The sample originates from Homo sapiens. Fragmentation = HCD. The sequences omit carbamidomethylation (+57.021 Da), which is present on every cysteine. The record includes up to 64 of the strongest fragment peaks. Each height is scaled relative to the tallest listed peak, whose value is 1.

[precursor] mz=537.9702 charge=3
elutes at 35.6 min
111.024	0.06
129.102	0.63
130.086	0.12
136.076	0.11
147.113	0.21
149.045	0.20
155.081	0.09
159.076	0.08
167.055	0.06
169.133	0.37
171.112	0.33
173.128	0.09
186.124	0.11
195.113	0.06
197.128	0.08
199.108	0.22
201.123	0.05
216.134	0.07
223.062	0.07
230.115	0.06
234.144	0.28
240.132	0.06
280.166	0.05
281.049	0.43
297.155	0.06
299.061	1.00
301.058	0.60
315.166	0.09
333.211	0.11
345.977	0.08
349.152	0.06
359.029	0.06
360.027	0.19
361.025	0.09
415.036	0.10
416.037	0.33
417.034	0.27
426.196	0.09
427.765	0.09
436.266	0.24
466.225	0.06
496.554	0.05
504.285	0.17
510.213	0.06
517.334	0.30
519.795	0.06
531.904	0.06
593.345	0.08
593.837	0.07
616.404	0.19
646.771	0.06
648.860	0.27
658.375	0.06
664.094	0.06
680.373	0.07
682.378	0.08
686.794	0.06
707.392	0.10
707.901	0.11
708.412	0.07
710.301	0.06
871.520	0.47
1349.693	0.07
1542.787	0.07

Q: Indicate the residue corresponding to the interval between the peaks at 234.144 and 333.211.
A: That is a gap of 99.067, so it matches valine (V) (residue mass 99.068).

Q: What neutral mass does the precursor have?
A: Using (m/z − 1.00728) × 3, the mass is 1610.889 Da.

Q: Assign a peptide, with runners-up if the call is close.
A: TPVEGKEPGTVALVSK [0.99]

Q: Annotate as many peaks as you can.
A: 129.102 (y1-H2O); 871.520 (y9); 171.112 (a2); 517.334 (y5); 234.144 (y2); 648.860 (y13-H2O++); 436.266 (y9++); 199.108 (b2); 147.113 (y1); 616.404 (y6); 504.285 (y15+++); 130.086 (y1-NH3); 333.211 (y3); 315.166 (EGK internal); 593.345 (y12++); 216.134 (y2-H2O); 297.155 (EGK-H2O internal); 466.225 (b5-H2O); 280.166 (b3-H2O)